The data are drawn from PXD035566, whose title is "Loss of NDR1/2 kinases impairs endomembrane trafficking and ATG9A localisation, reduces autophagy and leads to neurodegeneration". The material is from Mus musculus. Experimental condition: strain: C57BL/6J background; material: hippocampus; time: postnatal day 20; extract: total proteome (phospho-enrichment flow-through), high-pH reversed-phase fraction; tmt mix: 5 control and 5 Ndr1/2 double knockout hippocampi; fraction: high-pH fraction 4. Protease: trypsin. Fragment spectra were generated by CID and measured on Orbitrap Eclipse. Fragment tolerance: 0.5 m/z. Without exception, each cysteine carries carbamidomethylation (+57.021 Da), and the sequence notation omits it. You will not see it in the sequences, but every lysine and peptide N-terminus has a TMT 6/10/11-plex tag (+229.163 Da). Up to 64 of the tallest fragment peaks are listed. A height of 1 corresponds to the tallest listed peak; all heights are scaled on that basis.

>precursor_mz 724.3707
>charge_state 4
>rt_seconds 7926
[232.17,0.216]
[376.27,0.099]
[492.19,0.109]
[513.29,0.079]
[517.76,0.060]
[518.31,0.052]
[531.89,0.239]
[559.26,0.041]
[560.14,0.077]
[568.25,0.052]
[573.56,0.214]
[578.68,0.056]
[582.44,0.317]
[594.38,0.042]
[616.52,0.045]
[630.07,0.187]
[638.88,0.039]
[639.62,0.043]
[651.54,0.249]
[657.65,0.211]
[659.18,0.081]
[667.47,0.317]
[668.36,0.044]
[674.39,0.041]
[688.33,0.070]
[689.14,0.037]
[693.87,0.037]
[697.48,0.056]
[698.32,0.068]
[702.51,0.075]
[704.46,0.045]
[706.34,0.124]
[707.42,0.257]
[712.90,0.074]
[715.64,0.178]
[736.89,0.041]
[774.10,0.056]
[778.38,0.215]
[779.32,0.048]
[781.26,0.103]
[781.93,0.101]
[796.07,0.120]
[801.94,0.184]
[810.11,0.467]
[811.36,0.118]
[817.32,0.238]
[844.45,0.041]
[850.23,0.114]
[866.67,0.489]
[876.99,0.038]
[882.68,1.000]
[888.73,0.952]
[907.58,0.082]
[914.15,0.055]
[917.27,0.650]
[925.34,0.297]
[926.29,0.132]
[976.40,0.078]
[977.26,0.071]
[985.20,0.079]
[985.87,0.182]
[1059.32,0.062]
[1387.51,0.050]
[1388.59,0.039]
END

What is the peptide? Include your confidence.
* FDSQAFHTIGVEFLNRDLEVDGR, 99%

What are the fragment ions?
232.17	y2
688.33	y6
810.11	y14++
866.67	y15++
917.27	y16++
985.87	y17++
657.65	y17+++
1059.32	y18++
706.34	y18+++
801.94	y21+++
492.19	b2
707.42	b4
778.38	b5
925.34	b6
531.89	b7++
582.44	b8++
638.88	b9++
817.32	b19+++
850.23	b20+++
888.73	b21+++
667.47	y11++ or b10++
781.26	b12++ or y13++
907.58	b22+++ or b6-H2O
689.14	y6 13C
779.32	b5 13C
926.29	b6 13C

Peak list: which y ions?
y2, y6, y14, y15, y16, y17, y18 and y21.

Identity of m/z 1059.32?
The ion at m/z 1059.32 is y18++, corresponding to the last 18 residues (FHTIGVEFLNRDLEVDGR), charge 2+.